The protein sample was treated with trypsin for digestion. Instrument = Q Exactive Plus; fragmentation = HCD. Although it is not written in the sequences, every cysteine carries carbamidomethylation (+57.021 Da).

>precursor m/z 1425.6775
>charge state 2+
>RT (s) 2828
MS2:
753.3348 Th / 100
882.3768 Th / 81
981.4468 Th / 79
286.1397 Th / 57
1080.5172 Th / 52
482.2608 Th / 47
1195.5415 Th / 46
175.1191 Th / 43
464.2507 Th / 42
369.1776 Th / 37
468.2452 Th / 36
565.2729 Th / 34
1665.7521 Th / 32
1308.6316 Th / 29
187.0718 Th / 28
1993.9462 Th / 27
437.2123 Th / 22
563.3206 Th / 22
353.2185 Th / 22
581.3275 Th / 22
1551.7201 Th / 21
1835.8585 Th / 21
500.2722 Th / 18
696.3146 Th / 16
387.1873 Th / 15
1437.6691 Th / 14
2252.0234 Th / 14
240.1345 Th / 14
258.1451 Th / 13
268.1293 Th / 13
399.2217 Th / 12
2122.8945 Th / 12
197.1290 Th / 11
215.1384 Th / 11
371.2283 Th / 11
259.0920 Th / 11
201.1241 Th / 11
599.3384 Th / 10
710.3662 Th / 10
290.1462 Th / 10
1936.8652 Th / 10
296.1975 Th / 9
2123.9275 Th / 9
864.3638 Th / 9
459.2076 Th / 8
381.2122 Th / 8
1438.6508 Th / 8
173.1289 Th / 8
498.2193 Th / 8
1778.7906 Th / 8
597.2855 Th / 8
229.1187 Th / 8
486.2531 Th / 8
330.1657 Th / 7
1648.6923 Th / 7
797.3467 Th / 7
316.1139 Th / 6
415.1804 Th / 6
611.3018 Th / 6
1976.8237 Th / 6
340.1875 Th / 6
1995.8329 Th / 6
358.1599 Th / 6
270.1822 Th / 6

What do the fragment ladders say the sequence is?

From precursor m/z 1425.6775 and charge 2+, the neutral mass comes to 2849.340 Da.

With water plus a proton (19.018) as the starting point, the y ladder from the C-terminus reads:
y1 175.1191: +156.1013 = R
y2 290.1462: +115.0271 = D
y3 437.2123: +147.0661 = F
y4 565.2729: +128.0606 = Q
y5 696.3146: +131.0417 = M
y6 753.3348: +57.0202 = G
y7 882.3768: +129.0420 = E
y8 981.4468: +99.0700 = V
y9 1080.5172: +99.0704 = V
y10 1195.5415: +115.0243 = D
y11 1308.6316: +113.0901 = L/I
y12 1437.6691: +129.0375 = E
y13 1551.7201: +114.0510 = N
y14 1665.7521: +114.0320 = N
y16 1835.8585: +170.1064 = maybe A + V, or G + L/I; order not shown
y18 1993.9462: +158.0877 = maybe A + S, or G + T; order not shown
y20 2252.0234: +258.0772 = a gap consistent with E + E
MH+ - last y ion: 598.32 = a gap (residues unknown)

b series, read from the N-terminus, starting from a proton (1.007):
b ion 187.0718: +186.0645 = maybe W, or A + D, or E + G; order not shown
b ion 286.1397: +99.0679 = V
b ion 399.2217: +113.0820 = L/I
b ion 500.2722: +101.0505 = T
b ion 599.3384: +99.0662 = V

Together the steps give [186.0645 Da]VLTV[258.0772 Da][158.0877 Da][170.1064 Da]NNELDVVEGMQFDR, with each open stretch written as its mass. I and L are not distinguished.

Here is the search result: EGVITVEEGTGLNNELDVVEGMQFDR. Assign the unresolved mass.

186.0645 = EG (calculated 186.064)
258.0772 = EE (calculated 258.085)
158.0877 = GT (calculated 158.069)
170.1064 = GL (calculated 170.106)
Whole peptide: calculated 2849.339 Da, measured 2849.340.

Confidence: near certain
Fragment assignments:
173.13,int(TV-CO)
175.12,y1
187.07,b2
197.13,int(IT-H2O)
201.12,int(TV)
215.14,int(IT)
229.12,int(VE)
258.15,a3
259.09,int(EE)
268.13,b3-H2O
270.18,int(GVI)
286.14,b3
290.15,y2
316.11,int(EEG)
330.17,int(TVE)
358.16,int(VEE)
371.23,a4
381.21,b4-H2O
399.22,b4
415.18,int(VEEG)
437.21,y3
459.21,int(TVEE)
482.26,b5-H2O
500.27,b5
565.27,y4
581.33,b6-H2O
599.34,b6
696.31,y5
710.37,b7-H2O
753.33,y6
864.36,y7-H2O
882.38,y7
981.45,y8
1080.52,y9
1195.54,y10
1308.63,y11
1437.67,y12
1551.72,y13
1665.75,y14
1835.86,y16
1993.95,y18
2252.02,y20